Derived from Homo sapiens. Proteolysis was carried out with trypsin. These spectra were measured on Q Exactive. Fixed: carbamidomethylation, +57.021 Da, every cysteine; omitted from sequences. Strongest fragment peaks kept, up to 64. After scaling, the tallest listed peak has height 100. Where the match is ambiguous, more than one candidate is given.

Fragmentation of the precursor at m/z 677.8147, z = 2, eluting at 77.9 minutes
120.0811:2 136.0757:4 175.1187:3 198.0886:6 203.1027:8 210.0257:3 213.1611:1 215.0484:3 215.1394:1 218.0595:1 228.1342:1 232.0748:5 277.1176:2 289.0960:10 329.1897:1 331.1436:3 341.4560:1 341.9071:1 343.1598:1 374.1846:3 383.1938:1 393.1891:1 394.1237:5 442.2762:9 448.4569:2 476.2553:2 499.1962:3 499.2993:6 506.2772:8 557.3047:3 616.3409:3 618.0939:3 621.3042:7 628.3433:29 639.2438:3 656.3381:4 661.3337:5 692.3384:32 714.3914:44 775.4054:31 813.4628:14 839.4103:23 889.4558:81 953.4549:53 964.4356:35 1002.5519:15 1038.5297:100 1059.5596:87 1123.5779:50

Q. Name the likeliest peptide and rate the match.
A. ACGLNFADLM[Oxidation]AR (0.99)

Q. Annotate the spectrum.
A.
120.0811: immonium F
175.1187: y(1)
232.0748: b(2)
289.0960: b(3)
331.1436: internal-CGL
393.1891: y(3)
442.2762: y(4)-CH4SO
499.1962: b(5)-NH3
506.2772: y(4)
557.3047: y(5)-CH4SO
621.3042: y(5)
628.3433: y(6)-CH4SO
692.3384: y(6)
775.4054: y(7)-CH4SO
839.4103: y(7)
889.4558: y(8)-CH4SO
953.4549: y(8)
1059.5596: y(10)-CH4SO

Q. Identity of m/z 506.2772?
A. At m/z 506.2772: y(4), corresponding to the last 4 residues (LMAR), charge 1+.

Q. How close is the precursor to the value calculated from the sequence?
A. Since the calculated m/z is 677.8157, the error works out to -1.5 ppm.

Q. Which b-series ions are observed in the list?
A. b2 and b3.

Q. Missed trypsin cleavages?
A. None were missed.